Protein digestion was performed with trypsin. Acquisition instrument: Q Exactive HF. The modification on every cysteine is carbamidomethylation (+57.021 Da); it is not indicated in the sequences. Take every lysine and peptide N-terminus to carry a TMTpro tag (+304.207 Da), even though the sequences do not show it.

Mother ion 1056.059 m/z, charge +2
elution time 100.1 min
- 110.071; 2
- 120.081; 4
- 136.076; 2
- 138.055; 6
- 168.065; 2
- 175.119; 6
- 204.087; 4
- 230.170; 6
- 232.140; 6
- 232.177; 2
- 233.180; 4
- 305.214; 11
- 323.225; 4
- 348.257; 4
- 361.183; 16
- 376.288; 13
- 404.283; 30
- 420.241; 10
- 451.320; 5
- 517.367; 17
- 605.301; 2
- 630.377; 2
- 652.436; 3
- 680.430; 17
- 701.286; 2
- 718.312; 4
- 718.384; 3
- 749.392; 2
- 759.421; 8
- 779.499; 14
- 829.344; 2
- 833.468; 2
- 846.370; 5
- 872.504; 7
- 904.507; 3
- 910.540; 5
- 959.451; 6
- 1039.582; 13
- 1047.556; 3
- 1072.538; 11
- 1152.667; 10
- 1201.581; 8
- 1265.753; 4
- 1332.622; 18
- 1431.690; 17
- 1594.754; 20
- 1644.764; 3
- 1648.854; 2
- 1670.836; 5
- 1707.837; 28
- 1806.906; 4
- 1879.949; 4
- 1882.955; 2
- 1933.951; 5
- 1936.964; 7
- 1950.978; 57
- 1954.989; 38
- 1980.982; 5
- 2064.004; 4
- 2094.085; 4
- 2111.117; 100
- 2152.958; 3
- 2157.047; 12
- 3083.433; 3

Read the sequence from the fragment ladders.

The precursor is at m/z 1056.059, its charge is 2+, and its neutral mass is 2110.103 Da.

y ions: C-terminus first, starting mass water plus a proton (19.018):
y1 175.119: +156.101 = R
y2 232.140: +57.021 = G
y3 361.183: +129.043 = E
y ion 718.312: +357.129 = a gap that this step does not resolve
y ion 846.370: +128.058 = Q
y ion 959.451: +113.081 = L/I
y ion 1072.538: +113.087 = L/I
y ion 1201.581: +129.043 = E
y ion 1332.622: +131.041 = M
y ion 1431.690: +99.068 = V
y ion 1594.754: +163.064 = Y
y ion 1707.837: +113.083 = L/I
Mass difference, last y ion to MH+: 403.27 = V with the terminal +304.21

In the b series, reading runs from the N-terminus and begins at a proton (1.007):
b1 404.283: +403.276 = V with the terminal +304.21
b2 517.367: +113.084 = L/I
b3 680.430: +163.063 = Y
b4 779.499: +99.069 = V
b5 910.540: +131.041 = M
b6 1039.582: +129.042 = E
b7 1152.667: +113.085 = L/I
b8 1265.753: +113.086 = L/I

These steps get as far as VLYVMELLQ[gap 357.129]EGR, leaving the gaps open. Read L as L or I.

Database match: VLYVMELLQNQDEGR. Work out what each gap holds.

NQD accounts for the 357.129 gap (calc. 357.128).
Calculated mass 2110.105 Da; observed 2110.103 Da.

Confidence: firm
Fragment matches:
136.076  Imm-Y
175.119  y1
232.140  y2
305.214  tag ion
361.183  y3
376.288  a1
404.283  b1
517.367  b2
652.436  a3
680.430  b3
701.286  y6-NH3
718.312  y6
779.499  b4
829.344  y7-NH3
846.370  y7
910.540  b5
959.451  y8
1039.582  b6
1047.556  p-NH3(2+)
1072.538  y9
1152.667  b7
1201.581  y10
1265.753  b8
1332.622  y11
1431.690  y12
1594.754  y13
1707.837  y14
2111.117  p